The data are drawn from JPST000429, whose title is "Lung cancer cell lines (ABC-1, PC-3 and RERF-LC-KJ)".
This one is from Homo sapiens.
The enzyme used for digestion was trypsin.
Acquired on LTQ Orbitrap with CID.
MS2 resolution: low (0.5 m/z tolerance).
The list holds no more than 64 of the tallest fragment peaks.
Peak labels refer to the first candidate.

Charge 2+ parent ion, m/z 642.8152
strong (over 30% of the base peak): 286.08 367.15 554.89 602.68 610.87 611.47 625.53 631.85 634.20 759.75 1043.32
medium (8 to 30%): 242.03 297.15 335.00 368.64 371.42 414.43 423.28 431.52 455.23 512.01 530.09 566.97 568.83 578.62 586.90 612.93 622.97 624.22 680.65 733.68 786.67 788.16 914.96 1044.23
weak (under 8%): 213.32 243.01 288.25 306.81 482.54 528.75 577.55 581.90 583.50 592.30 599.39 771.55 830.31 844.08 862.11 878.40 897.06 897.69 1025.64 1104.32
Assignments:
y3 423.28
y8 1043.32
b2 242.03
b3 371.42
b6^2 367.15
parent-18^2 634.20
y8+i 1044.23
Best candidate: LKEQYAEM[Oxidation]EK
Probability: 95%
Modifications: oxidation on M8
Elemental formula: C55H89N13O20S
Mass error: +7.1 ppm
Matched intensity: 23%
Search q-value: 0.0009
Protein's organism: Homo sapiens
Observed mass: 1283.616 Da
Residues whose order the peaks leave open: L1-K2, Q4-A6, M8-K10